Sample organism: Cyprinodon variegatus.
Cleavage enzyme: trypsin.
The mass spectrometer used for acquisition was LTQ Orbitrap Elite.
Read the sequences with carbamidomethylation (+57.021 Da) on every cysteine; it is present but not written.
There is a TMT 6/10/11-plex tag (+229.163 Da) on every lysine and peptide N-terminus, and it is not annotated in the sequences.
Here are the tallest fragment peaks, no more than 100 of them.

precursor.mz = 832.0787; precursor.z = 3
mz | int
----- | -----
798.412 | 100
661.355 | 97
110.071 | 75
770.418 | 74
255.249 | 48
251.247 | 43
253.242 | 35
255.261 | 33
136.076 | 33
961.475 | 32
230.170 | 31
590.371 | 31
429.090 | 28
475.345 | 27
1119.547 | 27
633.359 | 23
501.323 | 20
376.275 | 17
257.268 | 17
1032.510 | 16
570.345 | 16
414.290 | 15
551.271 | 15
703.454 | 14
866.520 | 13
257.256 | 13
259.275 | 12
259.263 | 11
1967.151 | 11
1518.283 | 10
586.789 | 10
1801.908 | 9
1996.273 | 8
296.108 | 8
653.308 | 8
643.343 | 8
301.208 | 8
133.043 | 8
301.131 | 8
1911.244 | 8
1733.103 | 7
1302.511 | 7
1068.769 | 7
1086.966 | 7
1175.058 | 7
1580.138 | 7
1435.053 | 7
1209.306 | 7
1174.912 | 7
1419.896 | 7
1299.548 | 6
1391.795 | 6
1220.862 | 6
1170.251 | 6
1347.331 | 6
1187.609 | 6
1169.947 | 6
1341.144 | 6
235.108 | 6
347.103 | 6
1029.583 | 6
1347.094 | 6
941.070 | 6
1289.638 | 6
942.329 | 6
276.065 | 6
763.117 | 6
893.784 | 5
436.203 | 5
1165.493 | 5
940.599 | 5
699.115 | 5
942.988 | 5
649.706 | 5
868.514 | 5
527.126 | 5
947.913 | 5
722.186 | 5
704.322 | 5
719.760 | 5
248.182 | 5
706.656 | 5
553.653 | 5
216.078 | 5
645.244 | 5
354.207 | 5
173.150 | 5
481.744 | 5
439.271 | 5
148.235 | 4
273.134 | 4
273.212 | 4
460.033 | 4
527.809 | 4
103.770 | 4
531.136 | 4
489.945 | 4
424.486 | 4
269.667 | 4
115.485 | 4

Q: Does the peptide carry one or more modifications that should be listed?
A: The answer is no.

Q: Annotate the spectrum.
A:
y1 376.275
y2 475.345
y3 590.371
y4 703.454
y5 866.520
y6 1029.583
b1 301.208
b2 414.290
b3 501.323
b4 661.355
b5 798.412
b6 961.475
b7 1032.510
b8 1119.547
b10^2 653.308
b4-H2O 643.343
b8-H2O^2 551.271
b9-H2O^2 586.789
a1 273.212
a4 633.359
a5 770.418
internal-YA 235.108
internal-HY-CO 273.134
internal-DC 276.065
internal-HY 301.131
internal-ADC 347.103
Imm-H 110.071
Imm-C(cam) 133.043
Imm-Y 136.076
whole tag 230.170

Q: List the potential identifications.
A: AISCHYASADCYYIDVK
Probability correct: 0.99

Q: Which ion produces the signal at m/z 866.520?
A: The ion observed at m/z 866.520 is y5. It represents the last 5 residues (YIDVK), charge 1+.

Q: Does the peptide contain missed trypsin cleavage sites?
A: No.

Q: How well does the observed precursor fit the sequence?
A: m/z (calc) = 832.0764; error = +2.7 ppm.

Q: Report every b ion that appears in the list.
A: b1, b2, b3, b4, b5, b6, b7, b8 and b10.